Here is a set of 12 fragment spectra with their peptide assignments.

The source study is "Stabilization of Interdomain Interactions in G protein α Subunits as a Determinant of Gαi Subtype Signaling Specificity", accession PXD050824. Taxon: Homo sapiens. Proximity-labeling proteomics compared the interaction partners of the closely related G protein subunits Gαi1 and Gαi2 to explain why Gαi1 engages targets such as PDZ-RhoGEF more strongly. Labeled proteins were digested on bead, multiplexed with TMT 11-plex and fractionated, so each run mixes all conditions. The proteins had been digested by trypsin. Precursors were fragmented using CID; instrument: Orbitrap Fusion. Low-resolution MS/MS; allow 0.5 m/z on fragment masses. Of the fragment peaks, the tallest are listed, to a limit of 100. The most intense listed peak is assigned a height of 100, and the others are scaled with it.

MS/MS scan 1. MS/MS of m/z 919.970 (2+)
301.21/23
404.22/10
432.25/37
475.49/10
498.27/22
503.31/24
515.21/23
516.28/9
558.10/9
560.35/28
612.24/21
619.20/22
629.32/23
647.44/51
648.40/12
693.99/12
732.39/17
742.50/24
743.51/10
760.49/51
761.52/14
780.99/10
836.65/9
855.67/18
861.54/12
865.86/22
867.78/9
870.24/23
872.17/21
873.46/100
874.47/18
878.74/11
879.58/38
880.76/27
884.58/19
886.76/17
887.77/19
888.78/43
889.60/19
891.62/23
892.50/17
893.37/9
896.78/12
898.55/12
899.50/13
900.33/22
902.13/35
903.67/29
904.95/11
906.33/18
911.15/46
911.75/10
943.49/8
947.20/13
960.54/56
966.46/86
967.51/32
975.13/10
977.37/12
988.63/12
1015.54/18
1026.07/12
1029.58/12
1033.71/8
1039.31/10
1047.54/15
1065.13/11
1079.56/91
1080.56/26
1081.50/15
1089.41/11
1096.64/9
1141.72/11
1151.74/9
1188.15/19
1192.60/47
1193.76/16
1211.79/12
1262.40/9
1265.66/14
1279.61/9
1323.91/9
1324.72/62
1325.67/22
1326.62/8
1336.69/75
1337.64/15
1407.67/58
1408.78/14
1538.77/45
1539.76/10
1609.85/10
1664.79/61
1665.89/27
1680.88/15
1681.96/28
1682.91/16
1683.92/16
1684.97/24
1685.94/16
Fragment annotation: b1 at 301.21, a2 at 404.22, b2 at 432.25, y4-NH3 at 498.27, b3 at 503.31, y4 at 515.21, y4 M+1 at 516.28, b4 at 560.35, y5 or b5-H2O at 629.32, b5 at 647.44, b5 M+1 at 648.40, a6 at 732.39, b6-H2O at 742.50, b6-H2O M+1 at 743.51, b6 at 760.49, b6 M+1 at 761.52, b7 at 873.46, b7 M+1 at 874.47, y7 at 879.58, y7 M+1 at 880.76, p-H2O++ at 911.15, b8 at 960.54, y8 at 966.46, y8 M+1 at 967.51, b9-H2O at 1029.58, b9 at 1047.54, y9 at 1079.56, y9 M+1 at 1080.56, y10 at 1192.60, y10 M+1 at 1193.76, y11 at 1279.61, b11 at 1324.72, b11 M+1 at 1325.67, y12 at 1336.69, y12 M+1 at 1337.64, y13 at 1407.67, y13 M+1 at 1408.78, y14 at 1538.77, y14 M+1 at 1539.76, b14 at 1664.79, b14 M+1 at 1665.89
Assignment: (+229.16)-AMAGSIISSYNPQDR (secure)
Chemical formula: C75[13C]4H128N21[15N]O26S
Explained intensity: 61%
From protein: E3 ubiquitin-protein ligase RNF19B (RNF19B, Q6ZMZ0)
Order not fixed by the main ion series: Y10-N11, P12-D14

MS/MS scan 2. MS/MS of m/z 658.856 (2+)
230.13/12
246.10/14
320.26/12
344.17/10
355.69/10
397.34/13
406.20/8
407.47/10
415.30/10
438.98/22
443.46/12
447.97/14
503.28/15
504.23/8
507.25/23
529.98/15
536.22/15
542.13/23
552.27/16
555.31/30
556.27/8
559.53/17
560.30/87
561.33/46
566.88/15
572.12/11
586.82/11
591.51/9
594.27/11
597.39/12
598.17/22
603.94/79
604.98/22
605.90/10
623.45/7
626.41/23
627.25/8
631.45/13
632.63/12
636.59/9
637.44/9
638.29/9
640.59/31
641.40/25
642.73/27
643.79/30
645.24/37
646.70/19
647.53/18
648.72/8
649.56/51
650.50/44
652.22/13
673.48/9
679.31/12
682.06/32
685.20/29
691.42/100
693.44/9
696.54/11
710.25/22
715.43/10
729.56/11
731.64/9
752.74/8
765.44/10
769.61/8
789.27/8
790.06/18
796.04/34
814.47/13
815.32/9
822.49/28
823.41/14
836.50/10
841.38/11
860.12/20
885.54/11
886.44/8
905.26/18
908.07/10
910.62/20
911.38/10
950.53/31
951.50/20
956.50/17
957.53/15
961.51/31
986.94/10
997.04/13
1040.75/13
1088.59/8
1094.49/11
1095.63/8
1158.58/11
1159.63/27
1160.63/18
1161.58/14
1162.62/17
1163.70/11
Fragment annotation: y2-NH3 at 344.17, y4 at 503.28, b3 at 552.27, p-H2O++ at 649.56, b4 at 715.43, y6 at 765.44, b5 at 814.47, y7 at 836.50, b6 at 885.54, b6 M+1 at 886.44, y8 at 950.53, y8 M+1 at 951.50, b7 at 956.50
Assignment: (+229.16)-HNAYVAAWR (probable)
Chemical formula: C58[13C]4H90N17[15N]O14
Explained intensity: 12%
From protein: Protein FAM171A1 (FAM171A1, Q5VUB5)
Order not fixed by the main ion series: W8-R9

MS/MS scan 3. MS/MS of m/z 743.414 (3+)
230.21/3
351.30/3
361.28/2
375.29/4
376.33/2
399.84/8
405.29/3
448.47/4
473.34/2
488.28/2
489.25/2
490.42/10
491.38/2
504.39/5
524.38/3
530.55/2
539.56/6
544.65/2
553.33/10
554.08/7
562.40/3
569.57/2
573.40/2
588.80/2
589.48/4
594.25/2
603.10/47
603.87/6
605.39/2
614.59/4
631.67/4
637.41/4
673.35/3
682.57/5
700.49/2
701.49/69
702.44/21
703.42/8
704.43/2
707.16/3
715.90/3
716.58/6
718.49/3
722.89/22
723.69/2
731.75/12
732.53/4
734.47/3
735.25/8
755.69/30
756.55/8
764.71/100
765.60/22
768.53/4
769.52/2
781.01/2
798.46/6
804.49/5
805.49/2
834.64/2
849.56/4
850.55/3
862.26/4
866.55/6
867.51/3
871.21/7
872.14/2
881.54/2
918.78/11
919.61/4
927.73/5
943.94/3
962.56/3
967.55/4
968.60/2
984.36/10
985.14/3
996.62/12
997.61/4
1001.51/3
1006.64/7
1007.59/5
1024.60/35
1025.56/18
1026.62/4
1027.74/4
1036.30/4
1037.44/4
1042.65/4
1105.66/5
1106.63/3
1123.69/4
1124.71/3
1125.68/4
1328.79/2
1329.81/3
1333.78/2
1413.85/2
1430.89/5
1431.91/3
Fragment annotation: y3 at 375.29, y4 at 488.28, b9++ or y10-H2O++ at 553.33, y10++ at 562.40, b4 at 573.40, y5 at 589.48, b10++ at 603.10, b5 at 701.49, b5 M+1 at 702.44, y14-H2O++ at 755.69, y14++ at 764.71, b6 at 798.46, y7 at 866.55, y7 M+1 at 867.51, b16-H2O++ at 918.78, y8 at 967.55, y8 M+1 at 968.60, b17++ at 984.36, y9 at 1024.60, y9 M+1 at 1025.56, y10 at 1123.69, y10 M+1 at 1124.71, y12 at 1333.78, y13 at 1430.89, y13 M+1 at 1431.91
Assignment: (+229.16)-ATGNQPPPLVGTYNTLLSR (secure)
Chemical formula: C96[13C]4H163N26[15N]O30
Explained intensity: 54%
From protein: Discoidin, CUB and LCCL domain-containing protein 2 (DCBLD2, Q96PD2)
Order not fixed by the main ion series: A1-N4, P8-L9, Y13-N14, S18-R19

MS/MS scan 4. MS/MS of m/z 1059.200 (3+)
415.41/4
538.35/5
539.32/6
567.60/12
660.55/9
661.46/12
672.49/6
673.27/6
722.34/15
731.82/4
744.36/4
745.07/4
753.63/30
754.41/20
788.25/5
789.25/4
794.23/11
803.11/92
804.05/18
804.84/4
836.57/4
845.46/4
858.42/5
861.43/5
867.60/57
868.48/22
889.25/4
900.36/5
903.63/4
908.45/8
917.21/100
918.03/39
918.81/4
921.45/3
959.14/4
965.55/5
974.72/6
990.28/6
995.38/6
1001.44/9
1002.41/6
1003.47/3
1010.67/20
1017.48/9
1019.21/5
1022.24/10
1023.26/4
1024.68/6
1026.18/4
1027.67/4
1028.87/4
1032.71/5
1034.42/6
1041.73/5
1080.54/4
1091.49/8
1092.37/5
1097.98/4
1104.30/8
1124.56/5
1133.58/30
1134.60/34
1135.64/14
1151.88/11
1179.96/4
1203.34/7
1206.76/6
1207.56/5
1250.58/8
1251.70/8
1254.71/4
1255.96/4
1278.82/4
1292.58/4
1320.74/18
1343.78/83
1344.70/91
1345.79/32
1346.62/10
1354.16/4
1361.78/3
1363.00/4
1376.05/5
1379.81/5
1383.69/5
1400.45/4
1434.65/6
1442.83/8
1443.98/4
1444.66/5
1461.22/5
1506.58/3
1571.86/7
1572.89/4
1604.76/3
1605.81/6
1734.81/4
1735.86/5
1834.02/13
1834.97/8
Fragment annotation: y4 at 538.35, y10++ at 567.60, b11++ at 660.55, b5 at 661.46, y13++ at 722.34, b13++ at 753.63, b14-H2O++ at 794.23, b14++ at 803.11, b7 at 861.43, b15++ at 867.60, b16++ at 917.21, b17++ at 965.55, b18++ at 1022.24, b9 at 1091.49, b9 M+1 at 1092.37, y10 at 1133.58, b10 at 1206.76, y12 at 1343.78, b12 at 1434.65, y13 at 1442.83, y13 M+1 at 1443.98, y14 at 1571.86, y14 M+1 at 1572.89, b14 at 1604.76
Assignment: (+229.16)-ASTATAEETDIDAVEVPLPGNDVLEFSR (probable)
Chemical formula: C134[13C]4H220N33[15N]O51
Explained intensity: 45%
From protein: Carboxyl-terminal PDZ ligand of neuronal nitric oxide synthase protein (NOS1AP, O75052)
Order not fixed by the main ion series: A1-T5, A6-E7, E8-T9, P19-L24, E25-R28

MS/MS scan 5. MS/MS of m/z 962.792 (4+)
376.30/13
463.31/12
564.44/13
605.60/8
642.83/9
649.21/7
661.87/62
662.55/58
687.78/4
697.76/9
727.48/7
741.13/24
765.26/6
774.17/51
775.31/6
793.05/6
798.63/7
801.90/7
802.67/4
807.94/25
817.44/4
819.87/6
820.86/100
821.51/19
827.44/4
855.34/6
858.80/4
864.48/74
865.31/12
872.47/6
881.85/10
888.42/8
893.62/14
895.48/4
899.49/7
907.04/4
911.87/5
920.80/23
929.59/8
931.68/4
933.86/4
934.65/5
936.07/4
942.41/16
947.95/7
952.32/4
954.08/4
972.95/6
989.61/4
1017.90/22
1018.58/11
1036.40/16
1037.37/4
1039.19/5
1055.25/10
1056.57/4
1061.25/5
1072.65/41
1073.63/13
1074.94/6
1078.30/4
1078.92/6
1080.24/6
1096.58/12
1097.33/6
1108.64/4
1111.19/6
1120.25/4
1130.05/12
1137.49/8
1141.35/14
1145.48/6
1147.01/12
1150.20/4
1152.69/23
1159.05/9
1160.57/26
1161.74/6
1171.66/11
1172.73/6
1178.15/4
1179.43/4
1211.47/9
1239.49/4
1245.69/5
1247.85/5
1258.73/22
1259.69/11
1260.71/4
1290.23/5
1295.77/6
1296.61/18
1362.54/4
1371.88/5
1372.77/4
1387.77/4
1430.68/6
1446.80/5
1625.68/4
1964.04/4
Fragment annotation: y1 at 376.30, y2 at 463.31, y3 at 564.44, b7++ at 605.60, b8++ at 661.87, y4 at 727.48, y5 at 798.63, y7 at 1072.65, y7 M+1 at 1073.63, b17++ at 1160.57, y8 at 1171.66, y8 M+1 at 1172.73, b19++ at 1239.49, y9 at 1258.73, y9 M+1 at 1259.69, b20++ at 1295.77, y10 at 1371.88, y10 M+1 at 1372.77
Assignment: (+229.16)-K(+229.16)VPEPEAIPPNILSYLVTGISVNC(+57.02)AYTSK(+229.16) (secure)
Chemical formula: C167[13C]12H290N37[15N]3O50S
Explained intensity: 23%
From protein: Plasma membrane calcium-transporting ATPase 1 (ATP2B1, P20020)
Order not fixed by the main ion series: K1-A7, P9-V17, T18-G19, N23-C24

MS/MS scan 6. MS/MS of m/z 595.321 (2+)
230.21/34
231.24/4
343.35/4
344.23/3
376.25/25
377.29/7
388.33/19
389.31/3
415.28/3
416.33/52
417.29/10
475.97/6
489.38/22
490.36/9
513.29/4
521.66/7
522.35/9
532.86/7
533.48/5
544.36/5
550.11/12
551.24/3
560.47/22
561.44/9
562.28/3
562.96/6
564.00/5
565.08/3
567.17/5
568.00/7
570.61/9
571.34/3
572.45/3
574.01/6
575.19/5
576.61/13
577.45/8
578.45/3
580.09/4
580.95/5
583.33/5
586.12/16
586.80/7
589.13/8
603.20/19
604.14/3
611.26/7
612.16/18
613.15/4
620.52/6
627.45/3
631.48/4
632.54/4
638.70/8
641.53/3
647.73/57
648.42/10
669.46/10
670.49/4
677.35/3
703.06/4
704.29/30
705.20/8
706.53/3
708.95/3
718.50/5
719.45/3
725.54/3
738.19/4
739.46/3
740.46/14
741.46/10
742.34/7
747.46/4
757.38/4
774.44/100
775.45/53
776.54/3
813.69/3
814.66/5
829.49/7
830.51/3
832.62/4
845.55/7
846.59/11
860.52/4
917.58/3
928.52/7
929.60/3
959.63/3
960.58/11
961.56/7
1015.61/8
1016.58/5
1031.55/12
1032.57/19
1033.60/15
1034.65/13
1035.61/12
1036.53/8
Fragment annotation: a1 at 388.33, b1 at 416.33, b1 M+1 at 417.29, b2 at 513.29, b3 at 570.61, b4 at 669.46, b4 M+1 at 670.49, y6 at 677.35, y7-NH3 at 757.38, y7 at 774.44, y7 M+1 at 775.45, b5 at 829.49, b5 M+1 at 830.51, b6 at 928.52, b6 M+1 at 929.60, b7 at 1015.61, b7 M+1 at 1016.58
Assignment: (+229.16)-WPGVC(+57.02)VSR (secure)
Chemical formula: C50[13C]4H85N14[15N]O13S
Explained intensity: 30%
From protein: Cytospin-B (SPECC1, Q5M775)
Order not fixed by the main ion series: none

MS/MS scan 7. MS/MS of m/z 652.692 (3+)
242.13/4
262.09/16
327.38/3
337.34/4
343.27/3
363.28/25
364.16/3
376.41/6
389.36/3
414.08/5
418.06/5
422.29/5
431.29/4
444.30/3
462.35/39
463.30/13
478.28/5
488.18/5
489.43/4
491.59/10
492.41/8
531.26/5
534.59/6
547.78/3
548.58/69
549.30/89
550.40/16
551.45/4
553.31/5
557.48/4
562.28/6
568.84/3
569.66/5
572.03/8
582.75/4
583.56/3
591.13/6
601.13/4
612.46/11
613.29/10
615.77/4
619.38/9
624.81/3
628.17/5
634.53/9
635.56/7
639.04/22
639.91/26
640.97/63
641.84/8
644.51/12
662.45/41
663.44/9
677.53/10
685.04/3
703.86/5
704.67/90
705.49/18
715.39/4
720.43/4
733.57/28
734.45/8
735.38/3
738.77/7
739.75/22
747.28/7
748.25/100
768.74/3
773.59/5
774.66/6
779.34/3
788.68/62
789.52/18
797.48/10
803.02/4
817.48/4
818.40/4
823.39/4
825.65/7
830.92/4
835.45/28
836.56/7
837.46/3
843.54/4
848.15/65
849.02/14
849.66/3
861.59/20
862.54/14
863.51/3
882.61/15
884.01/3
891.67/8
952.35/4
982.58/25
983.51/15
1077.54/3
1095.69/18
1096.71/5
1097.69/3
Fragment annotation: y2 at 262.09, b1 at 343.27, y3 at 363.28, y3 M+1 at 364.16, y8++ at 431.29, y4 at 462.35, y4 M+1 at 463.30, b7++ at 548.58, y5 at 549.30, y5 M+1 at 550.40, b8++ at 612.46, b3 at 619.38, b9-H2O++ at 639.04, y6-H2O at 644.51, y6 at 662.45, y6 M+1 at 663.44, b10++ at 704.67, y7 at 733.57, y7 M+1 at 734.45, b11++ at 748.25, b12-H2O++ at 788.68, b12++ at 797.48, b5-H2O at 817.48, b5 at 835.45, b5 M+1 at 836.56, b13++ at 848.15, y8 at 861.59, y8 M+1 at 862.54, b14-H2O++ at 882.61, b6 at 982.58, b6 M+1 at 983.51, b7 at 1095.69, b7 M+1 at 1096.71
Assignment: (+229.16)-IEFSEFIQALSVTSR (secure)
Chemical formula: C86[13C]4H143N20[15N]O27
Explained intensity: 66%
From protein: Neuronal calcium sensor 1 (NCS1, P62166)
Order not fixed by the main ion series: E2-F3, S4-E5, S14-R15

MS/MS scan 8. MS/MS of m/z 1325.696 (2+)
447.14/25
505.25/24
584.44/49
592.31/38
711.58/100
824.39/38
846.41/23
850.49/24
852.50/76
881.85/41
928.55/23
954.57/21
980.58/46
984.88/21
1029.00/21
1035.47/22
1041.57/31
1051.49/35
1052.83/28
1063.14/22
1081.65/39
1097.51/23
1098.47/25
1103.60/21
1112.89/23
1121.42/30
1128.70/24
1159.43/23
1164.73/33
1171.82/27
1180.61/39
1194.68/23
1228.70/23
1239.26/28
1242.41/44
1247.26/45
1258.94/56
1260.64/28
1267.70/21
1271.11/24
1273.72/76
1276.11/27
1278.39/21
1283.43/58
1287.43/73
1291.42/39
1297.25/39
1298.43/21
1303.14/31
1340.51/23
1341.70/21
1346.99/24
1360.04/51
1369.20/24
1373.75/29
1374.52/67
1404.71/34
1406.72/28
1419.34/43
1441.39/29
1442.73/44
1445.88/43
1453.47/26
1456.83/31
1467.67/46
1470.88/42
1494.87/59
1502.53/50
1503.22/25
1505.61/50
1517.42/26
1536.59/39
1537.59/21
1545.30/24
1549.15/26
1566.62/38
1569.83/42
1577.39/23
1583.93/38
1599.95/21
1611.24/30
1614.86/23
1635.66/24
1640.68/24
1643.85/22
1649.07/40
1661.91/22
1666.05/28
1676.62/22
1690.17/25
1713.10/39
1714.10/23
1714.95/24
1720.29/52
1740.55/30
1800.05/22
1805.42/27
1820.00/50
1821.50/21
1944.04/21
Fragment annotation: y2 at 447.14, b3 at 592.31, b5 at 852.50, b6 at 980.58, b7 at 1081.65, y8 at 1180.61, b8 at 1194.68, y10 at 1456.83, b10 at 1470.88, y11 at 1569.83, b11 at 1583.93, b12 at 1713.10, b12 M+1 at 1714.10
Assignment: (+229.16)-FSQLFQTLFELETETC(+57.02)AK(+229.16) (probable)
Chemical formula: C115[13C]8H190N24[15N]2O36S
Explained intensity: 15%
From protein: SURP and G-patch domain-containing protein 2 (SUGP2, Q8IX01)
Order not fixed by the main ion series: F1-Q3, L4-F5, F9-E10, T13-C16, A17-K18

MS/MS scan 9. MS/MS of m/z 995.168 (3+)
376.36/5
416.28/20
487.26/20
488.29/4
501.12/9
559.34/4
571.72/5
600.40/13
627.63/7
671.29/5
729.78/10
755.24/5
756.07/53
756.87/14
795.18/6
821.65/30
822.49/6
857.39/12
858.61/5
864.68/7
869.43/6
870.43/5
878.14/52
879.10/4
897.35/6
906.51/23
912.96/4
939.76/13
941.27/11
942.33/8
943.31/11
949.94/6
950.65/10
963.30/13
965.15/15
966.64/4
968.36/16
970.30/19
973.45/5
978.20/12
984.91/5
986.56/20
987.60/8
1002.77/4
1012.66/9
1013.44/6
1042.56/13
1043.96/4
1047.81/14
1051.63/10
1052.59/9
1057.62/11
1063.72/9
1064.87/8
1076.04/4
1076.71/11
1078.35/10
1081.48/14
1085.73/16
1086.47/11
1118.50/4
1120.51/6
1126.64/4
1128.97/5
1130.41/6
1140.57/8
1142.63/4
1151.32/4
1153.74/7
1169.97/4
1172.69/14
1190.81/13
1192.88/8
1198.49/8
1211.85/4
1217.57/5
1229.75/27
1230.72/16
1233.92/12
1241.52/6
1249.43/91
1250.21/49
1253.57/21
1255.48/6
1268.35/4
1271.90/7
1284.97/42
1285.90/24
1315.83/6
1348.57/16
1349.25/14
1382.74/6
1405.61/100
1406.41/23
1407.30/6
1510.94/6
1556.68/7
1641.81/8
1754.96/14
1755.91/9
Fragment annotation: y3 at 416.28, y4 at 487.26, y4 M+1 at 488.29, y5 at 600.40, b10++ at 756.07, b11++ at 821.65, y7 at 857.39, b12++ at 878.14, b13++ at 906.51, b14-H2O++ or b5 at 941.27, b14++ at 949.94, y8 at 986.56, y8 M+1 at 987.60, b6 at 1012.66, y9 at 1085.73, b7 at 1140.57, y20++ at 1142.63, y10 at 1172.69, b18++ at 1192.88, y11 at 1229.75, y11 M+1 at 1230.72, b19++ at 1249.43, b8 at 1253.57, b20++ at 1284.97, b21++ at 1348.57, b22++ at 1405.61, b10 at 1510.94, b11 at 1641.81, b12 at 1754.96, b12 M+1 at 1755.91
Assignment: (+229.16)-YC(+57.02)M(+15.99)QLAQIQEMIGSVEEQLAQLR (secure)
Chemical formula: C124[13C]4H212N33[15N]O41S3
Explained intensity: 52%
From protein: Keratin, type I cytoskeletal 14 (KRT14, P02533)
Order not fixed by the main ion series: Y1-M3, Q4-A6, Q9-E10, E17-Q18

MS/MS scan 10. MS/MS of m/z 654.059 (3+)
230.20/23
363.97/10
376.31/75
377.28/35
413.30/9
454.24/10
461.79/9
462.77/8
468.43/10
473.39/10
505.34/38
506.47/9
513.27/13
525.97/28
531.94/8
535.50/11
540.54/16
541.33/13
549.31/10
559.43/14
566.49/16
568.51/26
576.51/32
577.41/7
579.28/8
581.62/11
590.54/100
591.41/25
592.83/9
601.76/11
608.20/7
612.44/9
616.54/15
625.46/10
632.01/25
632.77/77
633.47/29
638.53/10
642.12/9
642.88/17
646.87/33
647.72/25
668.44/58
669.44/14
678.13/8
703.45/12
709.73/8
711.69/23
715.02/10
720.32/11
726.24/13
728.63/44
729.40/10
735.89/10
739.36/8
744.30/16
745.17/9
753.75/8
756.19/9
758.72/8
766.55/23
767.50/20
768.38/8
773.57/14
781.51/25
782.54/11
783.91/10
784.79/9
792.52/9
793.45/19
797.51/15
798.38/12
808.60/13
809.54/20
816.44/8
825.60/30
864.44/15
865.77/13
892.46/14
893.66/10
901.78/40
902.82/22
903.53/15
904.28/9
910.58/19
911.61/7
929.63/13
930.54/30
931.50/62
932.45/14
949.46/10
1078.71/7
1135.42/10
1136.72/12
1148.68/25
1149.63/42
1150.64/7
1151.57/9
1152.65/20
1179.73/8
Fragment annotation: b4++ at 363.97, y1 at 376.31, b5++ at 413.30, b6++ at 461.79, y2 at 505.34, y2 M+1 at 506.47, b7++ at 525.97, y7++ at 568.51, b8++ at 590.54, b3 at 612.44, b9++ at 646.87, y3 at 668.44, y3 M+1 at 669.44, b10++ at 728.63, y4 at 781.51, y4 M+1 at 782.54, b5-NH3 at 808.60, b5 at 825.60, y5 at 910.58, y5 M+1 at 911.61, b8 at 1179.73
Assignment: (+229.16)-RILNVPQELYEK(+229.16) (secure)
Chemical formula: C84[13C]8H152N20[15N]2O24
Explained intensity: 32%
From protein: Acetyl-CoA carboxylase 1 (ACACA, Q13085)
Order not fixed by the main ion series: R1-L3

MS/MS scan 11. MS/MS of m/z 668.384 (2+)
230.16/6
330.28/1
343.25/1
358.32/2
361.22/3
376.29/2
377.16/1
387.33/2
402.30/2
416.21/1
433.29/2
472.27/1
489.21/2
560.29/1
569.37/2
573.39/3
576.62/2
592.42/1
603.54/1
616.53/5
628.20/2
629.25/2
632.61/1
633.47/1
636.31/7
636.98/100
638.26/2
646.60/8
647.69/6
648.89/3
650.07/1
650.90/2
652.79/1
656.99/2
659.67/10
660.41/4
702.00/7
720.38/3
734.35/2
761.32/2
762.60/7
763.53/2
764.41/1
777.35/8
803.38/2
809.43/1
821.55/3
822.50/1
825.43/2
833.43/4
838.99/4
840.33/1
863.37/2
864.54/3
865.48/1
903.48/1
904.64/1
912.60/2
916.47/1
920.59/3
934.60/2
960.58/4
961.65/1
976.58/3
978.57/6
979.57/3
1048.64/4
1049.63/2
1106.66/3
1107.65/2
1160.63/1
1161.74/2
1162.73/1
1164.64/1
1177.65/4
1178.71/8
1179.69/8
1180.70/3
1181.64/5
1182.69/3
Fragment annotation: b3 at 573.39, y5 at 616.53, p-H2O++ at 659.67, b4 at 720.38, b5-H2O at 803.38, b5 at 821.55, b5 M+1 at 822.50, y7 at 864.54, y7 M+1 at 865.48, b6 at 934.60, y8-H2O at 960.58, y8 at 978.57, y8 M+1 at 979.57, b7 at 1048.64, b7 M+1 at 1049.63, b8 at 1161.74, b8 M+1 at 1162.73
Assignment: (+229.16)-QNTFTLNLR (probable)
Chemical formula: C56[13C]4H99N16[15N]O17
Explained intensity: 17%
From protein: B-cell receptor CD22 (CD22, P20273)
Order not fixed by the main ion series: none

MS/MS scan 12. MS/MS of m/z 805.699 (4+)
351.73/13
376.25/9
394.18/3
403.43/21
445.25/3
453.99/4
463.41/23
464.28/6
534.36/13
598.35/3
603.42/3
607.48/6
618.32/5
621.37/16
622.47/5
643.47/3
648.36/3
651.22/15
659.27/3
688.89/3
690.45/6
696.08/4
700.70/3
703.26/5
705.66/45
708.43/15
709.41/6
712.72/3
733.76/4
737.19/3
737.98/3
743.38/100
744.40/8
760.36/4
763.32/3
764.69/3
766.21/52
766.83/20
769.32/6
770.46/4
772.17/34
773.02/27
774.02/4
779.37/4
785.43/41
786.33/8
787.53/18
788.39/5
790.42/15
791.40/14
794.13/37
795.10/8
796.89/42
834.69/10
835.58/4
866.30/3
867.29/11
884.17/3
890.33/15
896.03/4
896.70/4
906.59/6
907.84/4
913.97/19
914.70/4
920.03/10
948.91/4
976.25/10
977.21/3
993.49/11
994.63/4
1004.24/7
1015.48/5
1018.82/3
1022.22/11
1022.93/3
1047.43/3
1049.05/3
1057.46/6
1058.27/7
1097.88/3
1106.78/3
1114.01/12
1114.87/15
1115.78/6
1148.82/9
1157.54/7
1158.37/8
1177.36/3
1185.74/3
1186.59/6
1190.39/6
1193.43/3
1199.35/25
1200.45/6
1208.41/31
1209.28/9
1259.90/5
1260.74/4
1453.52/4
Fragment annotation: b2++ at 351.73, y1 at 376.25, y6++ at 403.43, y2 at 463.41, y2 M+1 at 464.28, y3 at 534.36, y4-H2O at 603.42, y4 at 621.37, y4 M+1 at 622.47, b11+++ at 651.22, y5-H2O at 690.45, b12+++ at 705.66, y5 at 708.43, y5 M+1 at 709.41, b13+++ at 743.38, b14+++ at 772.17, b3-H2O at 785.43, b3-H2O M+1 at 786.33, y6-H2O at 787.53, y6-H2O M+1 at 788.39, b8++ at 834.69, b17+++ at 867.29, y7 at 906.59, b19+++ at 920.03, b11++ at 976.25, y8 at 993.49, y8 M+1 at 994.63, y15++ at 1004.24, y9 at 1106.78, b13++ at 1114.01, b14-H2O++ at 1148.82, b15-H2O++ at 1199.35, b15++ at 1208.41, y19++ at 1259.90
Assignment: (+229.16)-K(+229.16)DTC(+57.02)YSPK(+229.16)PSVYLSTPSSASK(+229.16) (secure)
Chemical formula: C132[13C]16H239N29[15N]4O43S
Explained intensity: 53%
From protein: CD2-associated protein (CD2AP, Q9Y5K6)
Order not fixed by the main ion series: K1-D2, T3-S6, P7-K8, P9-V11